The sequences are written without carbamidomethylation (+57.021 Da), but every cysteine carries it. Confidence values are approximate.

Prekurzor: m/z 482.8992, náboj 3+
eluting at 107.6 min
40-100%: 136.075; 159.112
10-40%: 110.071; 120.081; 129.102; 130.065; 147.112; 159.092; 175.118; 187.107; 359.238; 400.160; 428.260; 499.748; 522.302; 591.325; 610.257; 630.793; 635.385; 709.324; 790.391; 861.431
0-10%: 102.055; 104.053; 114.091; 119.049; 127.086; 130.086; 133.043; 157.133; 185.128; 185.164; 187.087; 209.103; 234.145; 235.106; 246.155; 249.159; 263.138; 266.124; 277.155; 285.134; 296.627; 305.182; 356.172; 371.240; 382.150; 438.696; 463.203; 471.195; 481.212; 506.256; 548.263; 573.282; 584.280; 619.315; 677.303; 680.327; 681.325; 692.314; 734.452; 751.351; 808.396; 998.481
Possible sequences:
- SVDFHALEQDASK, probability 99%
Modified residues: none
Formula: C62H95N17O23
Calculated mass: 1445.6787 Da
Error: -2.0 ppm
Share of listed intensity explained: 51%
Bond coverage: 11 of 12
Protein: Integrator complex subunit 2 (INTS2, Q9H0H0)
Location: 89-101
Protein's organism: Homo sapiens
Stretches of unproven order: Q9-D10
Labelled peaks: 147.112 y1, 234.145 y2, 305.182 y3, 548.263 y5, 677.303 y6, 790.391 y7, 861.431 y8, 998.481 y9, 499.748 y9 2+, 573.282 y10 2+, 630.793 y11 2+, 680.327 y12 2+, 187.107 b2, 129.102 y1-H2O, 130.086 y1-NH3, 266.124 y5-NH3 2+, 159.112 a2, 157.133 AL-CO internal, 185.128 AL internal, 209.103 HA internal, 285.134 FH internal, 356.172 FHA internal, 400.160 DFH internal, 471.195 DFHA internal, 102.055 imm(E), 110.071 imm(H), 120.081 imm(F)

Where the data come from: Source species: Homo sapiens. The sample: strain: K562; treatment: none (nuclear proteome); extract: nuclear extract, FASP digest; method: label-free, SAX fractionation; fraction: SAX pH 8. Spectra were acquired by HCD fragmentation.